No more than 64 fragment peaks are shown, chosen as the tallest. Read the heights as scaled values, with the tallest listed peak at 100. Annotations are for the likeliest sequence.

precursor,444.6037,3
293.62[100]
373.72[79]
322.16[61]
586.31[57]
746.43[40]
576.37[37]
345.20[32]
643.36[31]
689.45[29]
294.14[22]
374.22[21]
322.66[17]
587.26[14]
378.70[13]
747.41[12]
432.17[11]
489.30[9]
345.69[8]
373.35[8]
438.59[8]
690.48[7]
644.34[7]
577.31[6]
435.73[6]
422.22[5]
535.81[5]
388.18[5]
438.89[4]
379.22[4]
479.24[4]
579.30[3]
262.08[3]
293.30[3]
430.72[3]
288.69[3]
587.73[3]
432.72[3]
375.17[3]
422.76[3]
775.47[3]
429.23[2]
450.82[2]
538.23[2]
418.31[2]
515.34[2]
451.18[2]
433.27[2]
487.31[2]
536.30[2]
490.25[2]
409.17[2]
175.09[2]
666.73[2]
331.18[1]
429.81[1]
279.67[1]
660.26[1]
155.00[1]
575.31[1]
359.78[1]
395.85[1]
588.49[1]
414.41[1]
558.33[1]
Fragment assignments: 262.08 is y(2); 293.62 is y(6)^2; 322.16 is y(7)^2; 345.20 is b(4)^2; 373.72 is b(5)^2; 378.70 is y(8)^2; 418.31 is b(1); 422.22 is b(6)^2; 432.17 is y(4); 450.82 is b(7)^2; 479.24 is b(8)^2; 489.30 is y(5); 490.25 is y(5)+i; 535.81 is b(9)^2; 576.37 is b(3); 577.31 is b(3)+i; 579.30 is b(10)^2; 586.31 is y(6); 587.26 is y(6)+i; 643.36 is y(7); 644.34 is y(7)+i; 689.45 is b(4); 690.48 is b(4)+i; 746.43 is b(5); 747.41 is b(5)+i
Top hit: (+304.21)-LSALGPGGLSR (very strong, 99%)
Mods: a TMTpro tag on the N-terminus
Molecular formula: C52[13C]7H103N15[15N]2O17
Precursor mass error: -0.1 ppm
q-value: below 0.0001
Protein's organism: Streptomyces formicae
Neutral mass: 1330.789 Da
Residues whose order the peaks leave open: S2-A3

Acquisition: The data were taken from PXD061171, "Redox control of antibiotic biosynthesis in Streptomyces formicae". Source species: Streptomyces formicae. Recorded for this sample: material: whole-cell biomass; medium: SFM agar; time: 5 days growth. Enzyme: trypsin. Acquisition details: instrument Orbitrap Eclipse, fragmentation CID. Fragment tolerance: 0.5 m/z.